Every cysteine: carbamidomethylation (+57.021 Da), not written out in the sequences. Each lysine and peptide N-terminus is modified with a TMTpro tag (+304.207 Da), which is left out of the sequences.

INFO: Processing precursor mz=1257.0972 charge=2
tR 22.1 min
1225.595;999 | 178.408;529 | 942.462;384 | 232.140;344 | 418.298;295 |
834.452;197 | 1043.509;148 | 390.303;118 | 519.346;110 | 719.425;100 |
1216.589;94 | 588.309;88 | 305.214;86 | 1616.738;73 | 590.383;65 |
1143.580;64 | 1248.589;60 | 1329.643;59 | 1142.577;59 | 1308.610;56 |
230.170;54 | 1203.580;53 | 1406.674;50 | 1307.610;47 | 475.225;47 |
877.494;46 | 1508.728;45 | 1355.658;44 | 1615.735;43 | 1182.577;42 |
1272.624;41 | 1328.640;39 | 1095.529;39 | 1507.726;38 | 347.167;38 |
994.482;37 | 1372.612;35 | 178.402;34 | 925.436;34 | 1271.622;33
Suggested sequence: ITAEDCTM(ox)EVTPGAEIQDGR [99%]
Modifications: oxidation on M8 | Chemical formula: C96[13C]7H170N26[15N]2O40S2 | Precursor mass error: +2.1 ppm | Share of listed intensity explained: 57% | Protein: Pre-mRNA 3'-end-processing factor FIP1 (FIP1L1, Q6UN15) | Location: 211-230 | Measured neutral mass: 2512.180 Da | Order taken from the database: P12-E15, G19-R20
Assignments: 942.462: y9; 232.140: y2; 418.298: b1; 834.452: b5; 1043.509: y10; 390.303: a1; 519.346: b2; 719.425: b4; 588.309: y5; 305.214: cleaved tag; 1616.738: y15-64 iso1; 590.383: b3; 1143.580: y11 iso1; 1248.589: p-17^2+; 1142.577: y11; 1308.610: b9-64 iso1; 1406.674: b10-64; 1307.610: b9-64; 475.225: y4; 1508.728: b11-64 iso1; 1615.735: y15-64; 1272.624: y12 iso1; 1095.529: b7; 1507.726: b11-64; 347.167: y3; 994.482: b6; 925.436: y9-17; 1271.622: y12

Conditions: Organism: Homo sapiens. The digesting enzyme was trypsin. MS instrument: Orbitrap Fusion Lumos | fragmentation: HCD.